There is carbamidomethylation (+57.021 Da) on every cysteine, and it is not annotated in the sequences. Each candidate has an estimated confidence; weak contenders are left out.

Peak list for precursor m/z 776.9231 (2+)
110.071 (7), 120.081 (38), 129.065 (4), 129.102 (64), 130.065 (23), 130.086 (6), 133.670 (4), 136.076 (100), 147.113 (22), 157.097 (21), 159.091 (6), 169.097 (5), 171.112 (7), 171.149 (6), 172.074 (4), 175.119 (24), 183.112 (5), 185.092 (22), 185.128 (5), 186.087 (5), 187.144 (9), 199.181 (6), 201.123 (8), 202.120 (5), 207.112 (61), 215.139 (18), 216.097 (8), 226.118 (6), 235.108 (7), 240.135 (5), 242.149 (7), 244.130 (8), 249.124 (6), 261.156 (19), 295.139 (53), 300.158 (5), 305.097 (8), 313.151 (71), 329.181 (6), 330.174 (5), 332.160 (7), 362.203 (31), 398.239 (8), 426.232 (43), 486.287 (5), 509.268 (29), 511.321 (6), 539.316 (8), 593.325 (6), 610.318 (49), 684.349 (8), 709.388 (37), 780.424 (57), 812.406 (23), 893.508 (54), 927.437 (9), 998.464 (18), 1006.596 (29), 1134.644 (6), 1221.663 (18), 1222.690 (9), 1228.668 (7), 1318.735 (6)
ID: AYPSQILAVTFTNK
Confidence: almost certain, 99%
Runners-up: nothing close
Modifications: none
Monoisotopic mass: 1551.8297 Da
Precursor mass error: +1.3 ppm
Intensity explained: 77%
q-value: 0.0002
Precursor neutral mass: 1551.832 Da
Residues whose order the peaks leave open: A1-Y2
Peak annotations:
ion	m/z
immonium F	120.08
y1-H2O	129.10
y1-NH3	130.09
immonium Y	136.08
y1	147.11
internal-PS-CO	157.10
internal-AV	171.11
internal-VT-H2O	183.11
internal-PS	185.09
internal-LA	185.13
internal-VT	201.12
a2	207.11
internal-SQ	216.10
b2	235.11
internal-QI	242.15
y2-NH3	244.13
internal-TF	249.12
y2	261.16
internal-PSQ-H2O	295.14
internal-PSQ	313.15
internal-SQI	329.18
b3	332.16
y3	362.20
internal-PSQI	426.23
y4	509.27
internal-PSQIL	539.32
y5	610.32
y6	709.39
y7	780.42
y8	893.51
y9	1006.60
y10	1134.64
y12	1318.74

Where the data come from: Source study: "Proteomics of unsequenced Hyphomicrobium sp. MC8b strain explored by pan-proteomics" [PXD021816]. The sample was prepared from Hyphomicrobium sp. MC8b. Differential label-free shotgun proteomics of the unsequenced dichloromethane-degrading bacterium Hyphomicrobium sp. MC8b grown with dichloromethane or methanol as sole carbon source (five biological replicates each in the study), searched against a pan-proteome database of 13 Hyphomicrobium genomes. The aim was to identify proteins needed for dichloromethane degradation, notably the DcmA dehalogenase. The sample: strain: MC8b; material: cells; medium: mineral minimal medium; time: exponential phase; genome: PRJEB40967. The protein sample was treated with trypsin for digestion. Instrument: Q Exactive HF.